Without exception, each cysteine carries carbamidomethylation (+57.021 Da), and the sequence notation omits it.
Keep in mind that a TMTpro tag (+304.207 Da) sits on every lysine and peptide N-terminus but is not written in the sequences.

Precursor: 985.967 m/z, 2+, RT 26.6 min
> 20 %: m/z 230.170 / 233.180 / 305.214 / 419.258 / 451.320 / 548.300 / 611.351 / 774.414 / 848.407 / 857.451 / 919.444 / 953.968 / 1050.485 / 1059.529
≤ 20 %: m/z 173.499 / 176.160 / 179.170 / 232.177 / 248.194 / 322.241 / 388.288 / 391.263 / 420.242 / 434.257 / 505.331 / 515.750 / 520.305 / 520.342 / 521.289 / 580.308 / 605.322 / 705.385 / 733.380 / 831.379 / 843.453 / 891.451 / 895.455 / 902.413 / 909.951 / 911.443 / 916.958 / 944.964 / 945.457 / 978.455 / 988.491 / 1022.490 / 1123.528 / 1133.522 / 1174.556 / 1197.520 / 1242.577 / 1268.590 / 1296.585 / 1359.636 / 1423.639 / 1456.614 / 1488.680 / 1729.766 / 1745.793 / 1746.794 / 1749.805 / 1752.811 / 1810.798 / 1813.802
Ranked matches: {"NEGQDAMM[Oxidation]YCK": "98%"}
Modified residues: oxidation on M8
Formula: C69[13C]14H133N17[15N]4O27S3
Intensity explained: 71%
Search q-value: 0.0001
Protein: Neuroplastin (Nptn, P97546)
Location: 249-259
Precursor neutral mass: 1969.919 Da
Peak labels:
y(1) 451.32
y(2) 611.35
y(3) 774.41
y(6) 1123.53
y(9) 1423.64
b(1) 419.26
b(2) 548.30
b(3) 605.32
b(4) 733.38
b(5) 848.41
b(6) 919.44
b(7) 1050.49
b(8) 1197.52
y(4)-CH4SO 857.45
y(5)-CH4SO 988.49
y(6)-CH4SO 1059.53
y(7)-CH4SO 1174.56
y(9)-CH4SO 1359.64
y(10)-CH4SO 1488.68
b(5)-NH3 831.38
b(6)-NH3 902.41
b(8)-CH4SO 1133.52
b(9)-CH4SO 1296.59
b(10)-CH4SO 1456.61
a(1) 391.26
a(2) 520.31
a(4) 705.39
a(6) 891.45
a(7) 1022.49
parent-CH4SO++ 953.97
whole tag 305.21

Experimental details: The origin of the sample is Rattus norvegicus. Conditions of this sample: material: whole brain. Protease: trypsin. Acquisition: HCD on Orbitrap Fusion.